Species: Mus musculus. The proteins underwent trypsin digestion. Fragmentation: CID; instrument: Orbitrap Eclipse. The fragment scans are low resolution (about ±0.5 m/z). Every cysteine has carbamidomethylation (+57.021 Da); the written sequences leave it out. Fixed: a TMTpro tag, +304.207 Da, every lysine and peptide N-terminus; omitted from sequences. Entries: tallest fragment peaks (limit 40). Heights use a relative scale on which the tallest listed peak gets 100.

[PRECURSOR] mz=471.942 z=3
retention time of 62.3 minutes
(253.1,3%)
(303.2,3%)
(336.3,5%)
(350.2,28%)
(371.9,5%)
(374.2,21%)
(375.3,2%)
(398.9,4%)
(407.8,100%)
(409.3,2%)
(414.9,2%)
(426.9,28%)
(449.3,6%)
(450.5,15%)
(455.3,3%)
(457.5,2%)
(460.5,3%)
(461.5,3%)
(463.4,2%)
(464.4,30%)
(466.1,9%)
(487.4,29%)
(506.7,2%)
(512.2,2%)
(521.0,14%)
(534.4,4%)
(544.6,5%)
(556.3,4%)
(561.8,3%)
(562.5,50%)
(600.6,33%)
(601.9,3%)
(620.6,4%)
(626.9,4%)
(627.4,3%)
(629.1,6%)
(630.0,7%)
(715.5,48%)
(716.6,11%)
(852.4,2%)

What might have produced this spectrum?
* GSLHDLLAQR (very high)

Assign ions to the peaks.
303.2: y(2); 350.2: b(4)++; 374.2: y(3); 375.3: y(3) 13C; 407.8: b(5)++; 426.9: y(7)++; 449.3: b(2); 464.4: b(6)++; 466.1: parent-H2O+++; 487.4: y(4); 521.0: b(7)++; 534.4: a(3); 562.5: b(3); 600.6: y(5); 620.6: b(9)++; 715.5: y(6); 716.6: y(6) 13C; 852.4: y(7)

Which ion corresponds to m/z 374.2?
m/z 374.2 is identified as y(3), representing the last 3 residues (AQR), charge 1+.

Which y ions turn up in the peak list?
y2, y3, y4, y5, y6 and y7.

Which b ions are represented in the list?
b2, b3, b4, b5, b6, b7 and b9.